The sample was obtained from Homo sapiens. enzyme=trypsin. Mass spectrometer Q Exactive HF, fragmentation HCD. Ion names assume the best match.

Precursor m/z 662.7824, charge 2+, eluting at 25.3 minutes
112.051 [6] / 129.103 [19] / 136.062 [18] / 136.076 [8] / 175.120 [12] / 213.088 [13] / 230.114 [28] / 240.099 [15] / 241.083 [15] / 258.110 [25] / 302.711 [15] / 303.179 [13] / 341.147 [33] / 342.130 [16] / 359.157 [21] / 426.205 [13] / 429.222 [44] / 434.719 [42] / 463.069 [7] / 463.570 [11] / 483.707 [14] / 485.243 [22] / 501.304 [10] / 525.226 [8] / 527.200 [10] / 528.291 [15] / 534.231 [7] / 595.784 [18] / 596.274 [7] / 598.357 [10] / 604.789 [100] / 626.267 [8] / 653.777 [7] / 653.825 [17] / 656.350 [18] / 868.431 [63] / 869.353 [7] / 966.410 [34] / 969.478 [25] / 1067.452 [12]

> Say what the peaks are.
| m/z | ion |
|---|---|
| 175.120 | y1 |
| 303.179 | y2 |
| 527.200 | y4 |
| 626.267 | y5 |
| 869.353 | y7 |
| 966.410 | y8 |
| 483.707 | y8²⁺ |
| 1067.452 | y9 |
| 534.231 | y9²⁺ |
| 258.110 | b2 |
| 359.157 | b3 |
| 429.222 | y4-H3PO4 |
| 528.291 | y5-H3PO4 |
| 656.350 | y6-H3PO4 |
| 868.431 | y8-H3PO4 |
| 434.719 | y8-H3PO4²⁺ |
| 969.478 | y9-H3PO4 |
| 485.243 | y9-H3PO4²⁺ |
| 525.226 | y9-H2O²⁺ |
| 240.099 | b2-H2O |
| 241.083 | b2-NH3 |
| 341.147 | b3-H2O |
| 342.130 | b3-NH3 |
| 230.114 | a2 |
| 653.777 | parent-H2O²⁺ |
| 213.088 | PD internal |

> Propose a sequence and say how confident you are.
QETPDQVGS[Phospho]QR
Confidence: secure, 99%
Alternative assignments: -

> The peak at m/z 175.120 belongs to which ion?
mz=175.120; ion=y1; description=the last residue (R), charge 1+

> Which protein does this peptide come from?
Protein kinase C epsilon type (PRKCE, Q02156), residues 226 to 236.

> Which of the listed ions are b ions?
b2 and b3.